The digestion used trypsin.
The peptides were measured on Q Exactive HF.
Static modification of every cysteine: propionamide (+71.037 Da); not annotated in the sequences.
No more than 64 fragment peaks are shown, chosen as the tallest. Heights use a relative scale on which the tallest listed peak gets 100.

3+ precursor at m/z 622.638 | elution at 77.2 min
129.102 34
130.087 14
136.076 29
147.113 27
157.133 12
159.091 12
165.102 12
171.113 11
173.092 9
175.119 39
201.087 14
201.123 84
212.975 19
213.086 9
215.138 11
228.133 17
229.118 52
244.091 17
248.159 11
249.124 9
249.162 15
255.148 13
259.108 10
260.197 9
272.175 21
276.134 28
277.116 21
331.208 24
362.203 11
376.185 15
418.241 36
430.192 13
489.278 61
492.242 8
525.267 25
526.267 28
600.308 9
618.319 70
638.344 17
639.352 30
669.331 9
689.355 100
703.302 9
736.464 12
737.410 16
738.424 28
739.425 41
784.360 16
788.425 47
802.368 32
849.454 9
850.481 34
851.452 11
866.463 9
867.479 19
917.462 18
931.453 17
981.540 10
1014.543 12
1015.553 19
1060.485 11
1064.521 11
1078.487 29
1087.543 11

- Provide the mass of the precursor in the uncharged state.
  Subtract 1.00728 from the m/z and multiply the result by 3: 1864.892 Da.

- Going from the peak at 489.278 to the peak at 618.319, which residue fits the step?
  The gap is 129.041, which matches glutamate (E), residue mass 129.043.

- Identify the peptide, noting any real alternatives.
  WLSDGSGVFEVAEASGVR
Conf.: very high, 99%

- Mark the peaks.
  y1 at 175.119, y3 at 331.208, y4 at 418.241, y5 at 489.278, y6 at 618.319, y7 at 689.355, y8 at 788.425, y9 at 917.462, y10 at 1064.521, b7 at 703.302, b8 at 802.368, b10 at 1078.487, y6-18 at 600.308, b8-18 at 784.360, b10-18 at 1060.485, a2 at 272.175, int. VFE at 376.185, imm. W at 159.091

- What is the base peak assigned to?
  What appears at m/z 689.355 is y7, namely the last 7 residues (AEASGVR), charge 1+.